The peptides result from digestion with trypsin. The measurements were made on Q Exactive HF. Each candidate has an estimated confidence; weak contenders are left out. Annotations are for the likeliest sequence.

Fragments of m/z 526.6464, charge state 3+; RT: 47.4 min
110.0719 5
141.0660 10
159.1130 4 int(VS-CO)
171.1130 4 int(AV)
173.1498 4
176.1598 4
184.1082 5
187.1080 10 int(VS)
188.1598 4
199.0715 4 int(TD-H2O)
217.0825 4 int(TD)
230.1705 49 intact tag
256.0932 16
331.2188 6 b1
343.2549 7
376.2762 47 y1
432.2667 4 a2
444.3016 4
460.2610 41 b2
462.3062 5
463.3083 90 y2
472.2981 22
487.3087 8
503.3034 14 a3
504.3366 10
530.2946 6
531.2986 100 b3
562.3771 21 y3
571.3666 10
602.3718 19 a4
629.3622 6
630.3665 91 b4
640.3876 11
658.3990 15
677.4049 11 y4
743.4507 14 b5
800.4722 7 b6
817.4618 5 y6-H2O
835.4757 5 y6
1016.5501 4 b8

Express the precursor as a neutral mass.
1576.917 Da, i.e. (m/z − 1.00728) × 3.

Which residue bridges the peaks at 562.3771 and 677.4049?
For a gap of 115.0278, the match is aspartate (D), with residue mass 115.0269.

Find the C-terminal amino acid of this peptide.
Lysine (K).

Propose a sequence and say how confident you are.
[TMT6plex]-TEAVIGTDVSK[TMT6plex] [99%]

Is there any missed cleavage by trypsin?
No missed cleavages.

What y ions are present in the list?
y1, y2, y3, y4 and y6.